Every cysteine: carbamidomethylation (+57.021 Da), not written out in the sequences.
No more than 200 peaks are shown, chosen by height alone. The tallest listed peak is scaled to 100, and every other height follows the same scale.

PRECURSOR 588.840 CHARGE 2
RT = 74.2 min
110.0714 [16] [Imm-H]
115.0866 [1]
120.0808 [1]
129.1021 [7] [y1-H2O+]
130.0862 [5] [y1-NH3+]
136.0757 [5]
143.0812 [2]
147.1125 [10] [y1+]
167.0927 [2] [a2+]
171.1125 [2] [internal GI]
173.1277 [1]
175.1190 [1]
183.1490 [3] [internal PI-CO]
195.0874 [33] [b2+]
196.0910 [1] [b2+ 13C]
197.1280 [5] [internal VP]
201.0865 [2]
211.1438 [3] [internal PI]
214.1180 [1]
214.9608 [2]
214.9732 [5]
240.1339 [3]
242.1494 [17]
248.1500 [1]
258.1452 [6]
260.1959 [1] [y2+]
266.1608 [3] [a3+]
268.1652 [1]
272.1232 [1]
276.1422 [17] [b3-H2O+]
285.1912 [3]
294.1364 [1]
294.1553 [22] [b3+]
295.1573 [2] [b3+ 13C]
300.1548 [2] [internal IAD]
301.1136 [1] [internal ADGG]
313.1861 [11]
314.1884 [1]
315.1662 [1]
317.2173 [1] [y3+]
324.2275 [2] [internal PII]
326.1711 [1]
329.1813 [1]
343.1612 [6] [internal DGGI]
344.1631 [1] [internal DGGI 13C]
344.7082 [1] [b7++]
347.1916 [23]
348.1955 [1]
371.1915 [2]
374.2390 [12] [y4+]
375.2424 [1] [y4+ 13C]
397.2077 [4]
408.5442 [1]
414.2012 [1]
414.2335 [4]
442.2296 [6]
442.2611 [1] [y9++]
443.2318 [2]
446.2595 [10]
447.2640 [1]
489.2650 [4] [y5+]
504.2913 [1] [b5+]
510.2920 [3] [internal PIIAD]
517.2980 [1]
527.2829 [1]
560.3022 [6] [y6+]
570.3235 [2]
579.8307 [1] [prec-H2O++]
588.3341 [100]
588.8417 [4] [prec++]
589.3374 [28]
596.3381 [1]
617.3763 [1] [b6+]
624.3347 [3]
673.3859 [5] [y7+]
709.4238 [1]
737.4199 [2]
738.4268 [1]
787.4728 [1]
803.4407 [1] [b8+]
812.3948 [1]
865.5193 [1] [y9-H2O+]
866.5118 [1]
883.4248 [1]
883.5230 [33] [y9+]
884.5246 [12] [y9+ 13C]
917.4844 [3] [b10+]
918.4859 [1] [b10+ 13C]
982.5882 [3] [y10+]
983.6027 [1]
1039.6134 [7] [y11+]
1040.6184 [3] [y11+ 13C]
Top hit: HGVPIIADGGIK - very strong
PTMs: none
Chemical formula: C53H89N15O15
Monoisotopic mass: 1175.6663 Da
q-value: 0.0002
Protein: Inosine-5'-monophosphate dehydrogenase (guaB, B9L902)
Location: 327-338
Neutral mass: 1175.665 Da
Residues the ladder does not order: P4-I5

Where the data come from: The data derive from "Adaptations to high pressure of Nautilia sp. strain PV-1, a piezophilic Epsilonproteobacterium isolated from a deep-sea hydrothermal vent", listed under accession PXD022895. Biological source: Nautilia sp. PV-1. The proteins had been digested by trypsin. Spectra were acquired on Q Exactive HF.